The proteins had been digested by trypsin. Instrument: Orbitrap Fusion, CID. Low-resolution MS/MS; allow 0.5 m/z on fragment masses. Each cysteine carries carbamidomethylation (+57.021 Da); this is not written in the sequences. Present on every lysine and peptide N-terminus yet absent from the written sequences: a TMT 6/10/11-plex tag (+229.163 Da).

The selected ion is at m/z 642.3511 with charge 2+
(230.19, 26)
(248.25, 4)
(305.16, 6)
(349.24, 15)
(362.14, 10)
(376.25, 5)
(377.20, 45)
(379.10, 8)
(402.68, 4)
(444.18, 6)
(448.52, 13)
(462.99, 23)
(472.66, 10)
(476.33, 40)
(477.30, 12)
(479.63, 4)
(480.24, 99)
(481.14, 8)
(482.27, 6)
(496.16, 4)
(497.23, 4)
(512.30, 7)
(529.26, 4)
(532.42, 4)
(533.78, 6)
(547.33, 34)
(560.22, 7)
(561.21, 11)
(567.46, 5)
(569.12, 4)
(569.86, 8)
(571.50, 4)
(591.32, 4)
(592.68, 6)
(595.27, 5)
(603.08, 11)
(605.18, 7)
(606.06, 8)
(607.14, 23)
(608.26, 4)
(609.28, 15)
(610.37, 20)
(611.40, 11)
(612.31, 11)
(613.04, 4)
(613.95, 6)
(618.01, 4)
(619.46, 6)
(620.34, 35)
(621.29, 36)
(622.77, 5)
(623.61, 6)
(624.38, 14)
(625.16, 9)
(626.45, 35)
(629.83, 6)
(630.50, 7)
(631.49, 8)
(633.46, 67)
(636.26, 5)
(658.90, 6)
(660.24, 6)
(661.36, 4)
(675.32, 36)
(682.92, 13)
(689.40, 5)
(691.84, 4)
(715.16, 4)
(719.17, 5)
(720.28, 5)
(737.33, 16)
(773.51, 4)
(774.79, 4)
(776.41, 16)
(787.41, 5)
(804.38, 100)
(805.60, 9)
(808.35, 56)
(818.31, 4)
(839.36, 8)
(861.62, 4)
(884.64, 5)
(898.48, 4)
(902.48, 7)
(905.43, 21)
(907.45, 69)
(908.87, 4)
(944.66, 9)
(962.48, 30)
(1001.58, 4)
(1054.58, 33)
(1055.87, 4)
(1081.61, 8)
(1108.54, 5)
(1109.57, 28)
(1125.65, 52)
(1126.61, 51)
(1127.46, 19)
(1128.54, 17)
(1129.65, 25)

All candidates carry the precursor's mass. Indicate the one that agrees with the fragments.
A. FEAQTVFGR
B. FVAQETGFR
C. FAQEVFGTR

The answer is B, FVAQETGFR.

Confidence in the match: firm, 99%
Fragment ions: 349.24 -> a1+; 362.14 -> y3-NH3+; 377.20 -> b1+; 379.10 -> y3+; 476.33 -> b2+; 477.30 -> b2+ isotope; 480.24 -> y4+; 481.14 -> y4+ isotope; 529.26 -> b3-H2O+; 547.33 -> b3+; 591.32 -> y5-H2O+; 609.28 -> y5+; 633.46 -> p-H2O++; 675.32 -> b4+; 720.28 -> y6-NH3+; 737.33 -> y6+; 776.41 -> a5+; 787.41 -> b5-NH3+; 804.38 -> b5+; 808.35 -> y7+; 905.43 -> b6+; 907.45 -> y8+; 962.48 -> b7+; 1109.57 -> b8+